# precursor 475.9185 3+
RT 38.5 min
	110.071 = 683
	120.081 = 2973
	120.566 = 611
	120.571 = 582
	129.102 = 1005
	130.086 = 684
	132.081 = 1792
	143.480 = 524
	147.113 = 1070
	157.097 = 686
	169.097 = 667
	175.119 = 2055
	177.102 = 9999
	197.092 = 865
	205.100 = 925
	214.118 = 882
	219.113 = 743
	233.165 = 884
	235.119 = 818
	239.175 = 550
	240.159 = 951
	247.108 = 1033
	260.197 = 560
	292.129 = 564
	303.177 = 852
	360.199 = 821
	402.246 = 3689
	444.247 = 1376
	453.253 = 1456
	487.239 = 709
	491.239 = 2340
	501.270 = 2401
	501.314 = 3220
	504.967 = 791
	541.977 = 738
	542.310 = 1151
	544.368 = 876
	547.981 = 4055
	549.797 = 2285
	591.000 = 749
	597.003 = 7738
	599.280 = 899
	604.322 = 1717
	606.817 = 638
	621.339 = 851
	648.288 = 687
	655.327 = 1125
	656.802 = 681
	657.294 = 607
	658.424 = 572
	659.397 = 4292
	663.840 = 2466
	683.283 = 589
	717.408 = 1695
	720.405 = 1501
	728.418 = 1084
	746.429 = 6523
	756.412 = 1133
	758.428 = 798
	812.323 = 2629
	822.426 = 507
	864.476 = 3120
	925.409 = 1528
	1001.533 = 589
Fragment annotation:
y1 +R: 175.119
y3 +QG: 360.199
y4 +M: 491.239
y5 +I: 604.322
y6 +L: 717.408
y7 +F: 864.476
y8 +H: 1001.533
y8(2+): 501.270
y9(2+) +P: 549.797
y10(2+) +N: 606.817
y11(2+) +N: 663.840
b2 +VN: 214.118
b7: 822.426
y11-17(2+): 655.327
b2-17: 197.092
imm. H: 110.071
imm. F: 120.081
Interpretation: VNNPHFLIMQGR
Reliability: very strong, 99%
Modified residues: none | Chemical formula: C63H100N20O16S | Theoretical neutral mass: 1424.7347 Da | Error: -0.7 ppm | Bonds covered: 10 of 11 | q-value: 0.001 | Organism: Caenorhabditis elegans

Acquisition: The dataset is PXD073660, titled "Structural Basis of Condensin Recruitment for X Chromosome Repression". Organism: Caenorhabditis elegans. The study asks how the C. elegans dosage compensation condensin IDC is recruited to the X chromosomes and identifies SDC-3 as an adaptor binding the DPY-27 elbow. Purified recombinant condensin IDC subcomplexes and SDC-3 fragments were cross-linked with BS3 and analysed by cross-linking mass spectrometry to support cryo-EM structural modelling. Sample details: treatment: BS3 cross-linking; dose: 0.5 mM BS3; extract: in-gel trypsin digest of cross-linked bands. The peptides result from digestion with trypsin. MS used: Orbitrap Ascend.